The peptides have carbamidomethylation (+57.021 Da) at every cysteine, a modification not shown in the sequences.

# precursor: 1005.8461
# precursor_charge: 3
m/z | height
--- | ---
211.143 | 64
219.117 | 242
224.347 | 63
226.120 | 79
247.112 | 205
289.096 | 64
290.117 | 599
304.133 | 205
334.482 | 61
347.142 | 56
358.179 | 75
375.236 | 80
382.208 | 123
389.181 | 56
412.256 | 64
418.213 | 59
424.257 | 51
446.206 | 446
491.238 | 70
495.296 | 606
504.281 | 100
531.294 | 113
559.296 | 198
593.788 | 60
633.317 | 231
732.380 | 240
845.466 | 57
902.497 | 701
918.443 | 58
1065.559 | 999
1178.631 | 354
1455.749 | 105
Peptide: AAM[Oxidation]VGLPTPAGHQAELNYIYGLVEELSR, 0.90
Chemical formula: C134H211N35O42S | Mass error: -0.2 ppm | Intensity explained: 93% | Taxon: Sordaria macrospora | Cleavage: one end was not made by the enzyme
Matched peaks:
375.236: y3
504.281: y4
633.317: y5
732.380: y6
845.466: y7
902.497: y8
1065.559: y9
1178.631: y10
1455.749: y12
290.117: b3
389.181: b4
446.206: b5
559.296: b6
358.179: y6-NH3++
226.120: b3-CH4SO
382.208: b5-CH4SO
495.296: b6-CH4SO
418.213: a5
531.294: a6
211.143: int(LP)
219.117: int(M[Oxidation]V-CO)
247.112: int(M[Oxidation]V)
304.133: int(M[Oxidation]VG)
491.238: int(PAGHQ)

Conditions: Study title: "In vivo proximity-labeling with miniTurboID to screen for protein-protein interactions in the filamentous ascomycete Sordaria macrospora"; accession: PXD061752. The material is from Sordaria macrospora. Mycelium grown 3 days in BMM, biotin pulse; lysis, Strep-Tactin affinity capture of biotinylated proteins, SDS-PAGE, in-gel trypsin digestion, C18 StageTips; nanoLC C18 on Q Exactive HF, data-dependent top10 HCD; MaxQuant LFQ. The enzyme used for digestion was trypsin. Measured on Q Exactive HF. Fragment peaks have been charge-reduced to 1+ wherever their charge could be determined.